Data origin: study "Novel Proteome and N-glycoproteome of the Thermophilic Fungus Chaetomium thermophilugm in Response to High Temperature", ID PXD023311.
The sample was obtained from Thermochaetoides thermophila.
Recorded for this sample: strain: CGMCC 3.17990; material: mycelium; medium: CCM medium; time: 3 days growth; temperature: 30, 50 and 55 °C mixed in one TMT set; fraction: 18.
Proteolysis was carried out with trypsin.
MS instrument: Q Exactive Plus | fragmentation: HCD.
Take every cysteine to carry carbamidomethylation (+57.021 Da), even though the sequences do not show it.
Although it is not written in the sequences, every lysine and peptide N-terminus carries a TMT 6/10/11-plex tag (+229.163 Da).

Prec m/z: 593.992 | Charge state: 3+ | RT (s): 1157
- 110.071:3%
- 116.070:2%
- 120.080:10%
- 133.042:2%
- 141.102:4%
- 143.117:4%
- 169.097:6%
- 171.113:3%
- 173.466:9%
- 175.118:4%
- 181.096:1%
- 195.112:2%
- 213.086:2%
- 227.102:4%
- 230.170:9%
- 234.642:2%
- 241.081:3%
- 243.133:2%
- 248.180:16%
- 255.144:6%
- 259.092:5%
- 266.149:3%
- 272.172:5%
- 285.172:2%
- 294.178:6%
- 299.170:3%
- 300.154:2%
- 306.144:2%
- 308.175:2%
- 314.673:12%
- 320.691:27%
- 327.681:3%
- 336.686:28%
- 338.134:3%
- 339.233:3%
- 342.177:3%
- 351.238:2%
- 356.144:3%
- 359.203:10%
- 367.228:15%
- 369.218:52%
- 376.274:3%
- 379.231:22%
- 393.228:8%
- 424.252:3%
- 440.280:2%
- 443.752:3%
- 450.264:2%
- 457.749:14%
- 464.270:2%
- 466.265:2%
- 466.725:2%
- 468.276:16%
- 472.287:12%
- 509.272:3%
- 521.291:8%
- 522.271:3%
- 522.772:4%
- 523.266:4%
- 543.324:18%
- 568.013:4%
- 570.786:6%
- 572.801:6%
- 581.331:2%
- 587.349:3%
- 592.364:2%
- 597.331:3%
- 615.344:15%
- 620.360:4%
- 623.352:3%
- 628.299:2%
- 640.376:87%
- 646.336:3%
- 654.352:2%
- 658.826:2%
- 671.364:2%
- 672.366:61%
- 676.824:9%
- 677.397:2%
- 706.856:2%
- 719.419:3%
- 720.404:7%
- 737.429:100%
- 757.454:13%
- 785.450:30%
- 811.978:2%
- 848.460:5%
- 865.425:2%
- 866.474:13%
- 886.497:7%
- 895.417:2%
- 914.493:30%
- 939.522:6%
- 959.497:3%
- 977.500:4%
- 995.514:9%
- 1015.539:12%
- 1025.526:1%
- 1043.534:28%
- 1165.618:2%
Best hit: HTFGLEEPPAISPR
Reliability: very high
Modifications: only the fixed ones; Formula: C78[13C]4H127N20[15N]O23; Theoretical neutral mass: 1778.9518 Da; Explained intensity: 85%; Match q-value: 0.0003; Source protein: ATP-dependent RNA helicase (CTHT_0033080, G0S5I5); Position in protein: 548-561; Taxon: Chaetomium thermophilum; Observed mass: 1778.954 Da
Assignments: y7 737.429, y6 640.376, b4 672.366, y7(2+) 369.218, b6 914.493, b5 785.450, b4(2+) 336.686, b7 1043.534, y6(2+) 320.691, internal-PPAI 379.231, y5 543.324, b2 468.276, b3 615.344, b1 367.228, b6(2+) 457.749, y8 866.474, a5 757.454, a7 1015.539, y4 472.287, imm(F) 120.080, y3 359.203, tag ion 230.170, y9 995.514, b5(2+) 393.228, a6 886.497, y7-NH3 720.404, internal-PA 169.097, y2-NH3 255.144, y8-H2O 848.460, y2 272.172, internal-EE 259.092, internal-EP 227.102, y9-H2O 977.500, internal-GL-CO 143.117, internal-PA-CO 141.102, b7(2+) M+1 522.772, y1 175.118, imm(H) 110.071, b4-H2O(2+) 327.681, internal-EE-H2O 241.081, internal-GL 171.113, b3-H2O 597.331, internal-EEP-H2O 338.134, b7(2+) 522.271, a3 587.349, y3-NH3 342.177, y7-H2O 719.419, b3-H2O(2+) 299.170, a1 339.233, internal-PPA 266.149, internal-EEP 356.144, y6-NH3 623.352, b2-H2O 450.264, internal-LE 243.133, internal-TFG 306.144, b4-H2O 654.352, y11 1165.618, internal-PP 195.112, b3(2+) 308.175, internal-PPAIS 466.265, internal-GLE 300.154, b2(2+) 234.642, a2 440.280, b7-H2O 1025.526